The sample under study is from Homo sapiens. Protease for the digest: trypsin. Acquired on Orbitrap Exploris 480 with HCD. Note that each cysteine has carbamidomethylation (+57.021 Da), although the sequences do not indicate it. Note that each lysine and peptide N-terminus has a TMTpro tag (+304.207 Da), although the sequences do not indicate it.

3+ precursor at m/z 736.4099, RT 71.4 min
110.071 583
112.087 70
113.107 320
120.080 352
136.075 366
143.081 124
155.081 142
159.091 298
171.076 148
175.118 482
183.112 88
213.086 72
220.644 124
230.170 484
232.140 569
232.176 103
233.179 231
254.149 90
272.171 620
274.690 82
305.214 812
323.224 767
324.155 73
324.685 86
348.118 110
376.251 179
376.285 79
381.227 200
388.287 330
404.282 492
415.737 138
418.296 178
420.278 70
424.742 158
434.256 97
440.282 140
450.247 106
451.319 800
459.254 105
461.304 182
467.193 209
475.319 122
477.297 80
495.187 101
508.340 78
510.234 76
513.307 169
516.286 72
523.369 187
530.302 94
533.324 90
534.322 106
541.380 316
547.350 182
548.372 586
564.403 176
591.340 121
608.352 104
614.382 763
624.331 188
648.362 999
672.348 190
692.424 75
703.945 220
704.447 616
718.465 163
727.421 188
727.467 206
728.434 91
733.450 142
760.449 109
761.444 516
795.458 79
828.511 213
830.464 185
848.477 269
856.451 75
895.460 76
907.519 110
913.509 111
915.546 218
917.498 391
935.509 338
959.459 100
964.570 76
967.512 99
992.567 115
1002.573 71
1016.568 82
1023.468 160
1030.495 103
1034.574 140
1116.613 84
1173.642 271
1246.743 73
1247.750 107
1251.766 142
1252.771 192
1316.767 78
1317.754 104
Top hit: ATGGGLSSVGGGSSTIKY
Match probability: 99%
Modifications: only the fixed ones
Elemental formula: C83[13C]14H161N21[15N]4O32
Theoretical neutral mass: 2206.2091 Da
Precursor mass error: -0.5 ppm
Species: Homo sapiens
Cleavage: one end was not made by the enzyme
Fragment assignments: 614.382 y(2), 727.467 y(3), 828.511 y(4), 915.546 y(5), 1002.573 y(6), 530.302 y(7)²⁺, 1116.613 y(8), 1173.642 y(9), 376.251 b(1), 477.297 b(2), 534.322 b(3), 591.340 b(4), 648.362 b(5), 761.444 b(6), 848.477 b(7), 935.509 b(8), 1034.574 b(9), 830.464 b(7)-H2O, 917.498 b(8)-H2O, 1016.568 b(9)-H2O, 733.450 a(6), 907.519 a(8), 136.075 immonium Y, 305.214 tag ion